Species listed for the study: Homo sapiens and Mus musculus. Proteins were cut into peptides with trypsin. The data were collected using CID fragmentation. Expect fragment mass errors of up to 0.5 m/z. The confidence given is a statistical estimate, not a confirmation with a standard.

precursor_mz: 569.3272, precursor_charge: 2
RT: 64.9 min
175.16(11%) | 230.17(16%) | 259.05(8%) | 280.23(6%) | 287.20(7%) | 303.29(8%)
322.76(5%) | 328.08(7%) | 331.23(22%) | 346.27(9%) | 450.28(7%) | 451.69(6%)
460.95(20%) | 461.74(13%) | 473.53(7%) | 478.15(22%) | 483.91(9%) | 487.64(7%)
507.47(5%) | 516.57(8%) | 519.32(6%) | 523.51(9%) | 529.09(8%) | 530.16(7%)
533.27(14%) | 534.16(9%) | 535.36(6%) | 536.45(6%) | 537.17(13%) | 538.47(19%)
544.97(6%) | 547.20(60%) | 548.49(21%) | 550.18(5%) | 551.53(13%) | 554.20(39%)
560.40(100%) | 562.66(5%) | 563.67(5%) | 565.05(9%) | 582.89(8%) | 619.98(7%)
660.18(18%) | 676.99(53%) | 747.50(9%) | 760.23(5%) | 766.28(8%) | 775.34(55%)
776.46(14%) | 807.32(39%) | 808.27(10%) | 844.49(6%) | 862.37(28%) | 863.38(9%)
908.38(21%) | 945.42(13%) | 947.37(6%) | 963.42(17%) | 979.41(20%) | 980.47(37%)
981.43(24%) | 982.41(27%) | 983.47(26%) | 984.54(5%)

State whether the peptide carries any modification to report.
Yes, namely a TMT 6/10/11-plex tag on the N-terminus.

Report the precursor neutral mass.
A neutral mass of 1136.640 Da follows from (m/z − 1.00728) × 2.

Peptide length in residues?
Its length is 8 residues.

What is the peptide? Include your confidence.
{"(tmt)-TFSPLSTR": "confident"}

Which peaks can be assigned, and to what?
y1 = 175.16 | y2-17 = 259.05 | y5^2 = 287.20 | b1 = 331.23 | a2 = 450.28 | b2 = 478.15 | a3 = 537.17 | b3-18 = 547.20 | precursor-18^2 = 560.40 | y6 = 660.18 | b5 = 775.34 | b5+i = 776.46 | y7 = 807.32 | y7+i = 808.27 | b6-18 = 844.49 | b6 = 862.37 | b6+i = 863.38 | b7-18 = 945.42 | b7 = 963.42

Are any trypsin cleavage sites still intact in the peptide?
Zero missed sites.

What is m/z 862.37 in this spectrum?
m/z 862.37 is identified as b6, representing the first 6 residues (TFSPLS), charge 1+.

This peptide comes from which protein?
Neuropilin-1 (Nrp1, P97333, Mus musculus), residues 553 to 560.